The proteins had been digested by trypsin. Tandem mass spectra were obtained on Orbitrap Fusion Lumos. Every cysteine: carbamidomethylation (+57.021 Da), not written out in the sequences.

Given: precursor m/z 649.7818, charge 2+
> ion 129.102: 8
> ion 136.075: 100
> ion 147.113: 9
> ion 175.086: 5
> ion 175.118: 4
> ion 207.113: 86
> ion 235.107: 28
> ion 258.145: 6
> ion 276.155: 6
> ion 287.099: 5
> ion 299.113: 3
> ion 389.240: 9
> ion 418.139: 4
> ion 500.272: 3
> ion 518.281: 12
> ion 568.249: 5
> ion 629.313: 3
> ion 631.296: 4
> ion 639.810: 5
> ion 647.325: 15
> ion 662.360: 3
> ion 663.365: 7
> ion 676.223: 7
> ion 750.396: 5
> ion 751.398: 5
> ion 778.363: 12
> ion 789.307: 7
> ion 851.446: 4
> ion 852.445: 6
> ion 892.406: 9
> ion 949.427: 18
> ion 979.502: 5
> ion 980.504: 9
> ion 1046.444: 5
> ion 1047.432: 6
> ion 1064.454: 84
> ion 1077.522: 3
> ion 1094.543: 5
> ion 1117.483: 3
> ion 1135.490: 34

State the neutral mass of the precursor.
It is 1297.549 Da, since (m/z − 1.00728) × 2 gives that value.

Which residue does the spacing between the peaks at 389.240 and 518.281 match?
Taking the difference yields 129.041, in agreement with glutamate (E), residue mass 129.043.

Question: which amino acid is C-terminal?
K, that is, lysine.

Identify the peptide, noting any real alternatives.
YAN(deam)GNMEELEK (confidence 0.99)

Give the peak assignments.
129.102 is y1-H2O, 136.075 is Imm-Y, 147.113 is y1, 207.113 is a2, 235.107 is b2, 258.145 is y2-H2O, 276.155 is y2, 287.099 is internal N(deam)GN, 389.240 is y3, 418.139 is internal N(deam)GNM, 500.272 is y4-H2O, 518.281 is y4, 568.249 is y10++, 629.313 is y5-H2O, 647.325 is y5, 778.363 is y6, 892.406 is y7, 949.427 is y8, 1046.444 is y9-H2O, 1047.432 is y9-NH3, 1064.454 is y9, 1117.483 is y10-H2O, 1135.490 is y10

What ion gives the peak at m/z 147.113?
For m/z 147.113, the assignment is y1: the last residue (K), charge 1+.

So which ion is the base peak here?
What appears at m/z 136.075 is Imm-Y, namely the immonium ion of tyrosine.

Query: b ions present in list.
b2.

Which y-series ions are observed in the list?
y1, y2, y3, y4, y5, y6, y7, y8, y9 and y10.